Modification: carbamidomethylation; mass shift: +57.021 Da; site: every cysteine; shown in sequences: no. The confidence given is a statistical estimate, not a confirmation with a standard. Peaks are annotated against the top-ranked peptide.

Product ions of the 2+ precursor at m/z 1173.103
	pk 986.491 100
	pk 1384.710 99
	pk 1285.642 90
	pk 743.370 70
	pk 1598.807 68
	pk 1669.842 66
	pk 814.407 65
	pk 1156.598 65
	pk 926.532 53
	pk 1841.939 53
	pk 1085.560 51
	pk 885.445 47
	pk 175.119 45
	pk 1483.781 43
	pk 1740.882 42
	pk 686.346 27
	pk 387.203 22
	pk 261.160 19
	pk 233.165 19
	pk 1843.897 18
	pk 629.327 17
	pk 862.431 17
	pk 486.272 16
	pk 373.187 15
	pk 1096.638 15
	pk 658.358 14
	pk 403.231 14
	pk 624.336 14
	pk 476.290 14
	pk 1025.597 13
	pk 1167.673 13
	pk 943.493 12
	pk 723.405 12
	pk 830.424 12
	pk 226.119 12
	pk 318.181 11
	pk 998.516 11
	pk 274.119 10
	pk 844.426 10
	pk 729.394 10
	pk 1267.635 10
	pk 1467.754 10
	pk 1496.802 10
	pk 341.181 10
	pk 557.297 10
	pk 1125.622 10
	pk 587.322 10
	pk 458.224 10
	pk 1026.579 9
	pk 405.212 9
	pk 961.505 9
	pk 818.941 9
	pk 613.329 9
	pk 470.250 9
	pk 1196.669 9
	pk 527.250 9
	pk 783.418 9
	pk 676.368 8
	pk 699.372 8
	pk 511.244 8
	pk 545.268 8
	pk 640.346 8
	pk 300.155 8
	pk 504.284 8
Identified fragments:
175.119: y1
403.231: y3
629.327: y5
686.346: y6
743.370: y7
814.407: y8
885.445: y9
986.491: y10
1085.560: y11
1156.598: y12
1285.642: y13
1384.710: y14
1483.781: y15
1598.807: y16
1669.842: y17
1740.882: y18
1841.939: y19
261.160: b2
318.181: b3
405.212: b4
504.284: b5
676.368: b7
862.431: b9
961.505: b10
1267.635: y13-H2O
387.203: b4-H2O
486.272: b5-H2O
587.322: b6-H2O
658.358: b7-H2O
729.394: b8-H2O
844.426: b9-H2O
943.493: b10-H2O
233.165: a2
476.290: a5
300.155: internal-VEA
Peptide call: LFGSVTAADVVEAVTAAGGPELDR
Confidence in the match: firm
Other candidates: -
Matched intensity: 77%
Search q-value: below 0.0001
Protein's organism: Frankia alni
Neutral mass: 2344.191 Da
Residues the ladder does not order: L1-F2, P20-E21, L22-D23

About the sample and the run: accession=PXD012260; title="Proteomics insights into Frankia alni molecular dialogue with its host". The sample originates from Frankia alni ACN14a. The sample: strain: ACN14a. The peptides come from proteins digested with trypsin. What were the spectra measured on? Q Exactive.